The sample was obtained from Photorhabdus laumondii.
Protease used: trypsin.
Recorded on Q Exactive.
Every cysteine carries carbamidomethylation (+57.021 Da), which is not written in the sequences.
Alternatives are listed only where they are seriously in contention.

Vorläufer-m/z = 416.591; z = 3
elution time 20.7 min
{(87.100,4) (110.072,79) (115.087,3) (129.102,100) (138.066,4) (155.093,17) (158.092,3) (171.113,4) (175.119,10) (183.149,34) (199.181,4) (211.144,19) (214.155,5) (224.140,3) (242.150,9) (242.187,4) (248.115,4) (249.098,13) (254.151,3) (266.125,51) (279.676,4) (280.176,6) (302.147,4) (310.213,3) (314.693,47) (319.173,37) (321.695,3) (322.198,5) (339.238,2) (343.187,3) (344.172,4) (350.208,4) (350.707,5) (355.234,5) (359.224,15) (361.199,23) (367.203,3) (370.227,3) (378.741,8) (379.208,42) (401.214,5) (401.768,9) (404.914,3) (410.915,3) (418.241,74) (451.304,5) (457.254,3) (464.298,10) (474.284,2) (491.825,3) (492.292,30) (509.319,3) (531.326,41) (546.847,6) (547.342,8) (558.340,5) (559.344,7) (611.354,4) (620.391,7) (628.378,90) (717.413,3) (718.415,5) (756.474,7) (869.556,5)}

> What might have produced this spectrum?
HQLIKPLVGSR (99%)

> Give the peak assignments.
| m/z | ion |
|---|---|
| 110.072 | Imm-H |
| 158.092 | y1-NH3 |
| 175.119 | y1 |
| 183.149 | PL-CO internal |
| 211.144 | PL internal |
| 214.155 | QL-CO internal |
| 242.150 | QL internal |
| 242.187 | IK internal |
| 248.115 | b2-H2O |
| 249.098 | b2-NH3 |
| 266.125 | b2 |
| 302.147 | y3-NH3 |
| 310.213 | PLV internal |
| 314.693 | y6^2 |
| 319.173 | y3 |
| 339.238 | IKP internal |
| 350.707 | b6-NH3^2 |
| 355.234 | QLI internal |
| 359.224 | b6^2 |
| 361.199 | b3-H2O |
| 370.227 | y7-NH3^2 |
| 378.741 | y7^2 |
| 379.208 | b3 |
| 401.214 | y4-NH3 |
| 410.915 | precursor-NH3^3 |
| 418.241 | y4 |
| 464.298 | a4 |
| 474.284 | b4-H2O |
| 491.825 | y9^2 |
| 492.292 | b4 |
| 531.326 | y5 |
| 546.847 | y10-H2O^2 |
| 547.342 | y10-NH3^2 |
| 611.354 | y6-NH3 |
| 620.391 | b5 |
| 628.378 | y6 |
| 756.474 | y7 |
| 869.556 | y8 |

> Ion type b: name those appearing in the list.
b2, b3, b4, b5 and b6.

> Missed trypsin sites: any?
No site was missed.